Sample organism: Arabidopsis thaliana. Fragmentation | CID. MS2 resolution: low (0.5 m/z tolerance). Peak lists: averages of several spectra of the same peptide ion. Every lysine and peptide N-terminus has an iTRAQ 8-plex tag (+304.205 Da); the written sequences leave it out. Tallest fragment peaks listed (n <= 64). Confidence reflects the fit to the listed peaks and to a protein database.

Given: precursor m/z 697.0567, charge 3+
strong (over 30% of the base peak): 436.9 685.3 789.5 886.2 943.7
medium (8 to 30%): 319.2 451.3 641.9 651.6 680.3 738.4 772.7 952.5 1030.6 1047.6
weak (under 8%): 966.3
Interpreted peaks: 319.2 y(3) +GSR | 789.5 y(7) | 1047.6 y(10) +GNS | 436.9 b(6) 2+ | 943.7 b(7) +A | 886.2 b(15) 2+ | 1030.6 y(10)-NH3 | 641.9 b(11)-H2O 2+
Proposed peptide: ANVVIAAVGNSLEVEGSR
Probability correct: 0.60
Not ruled out: none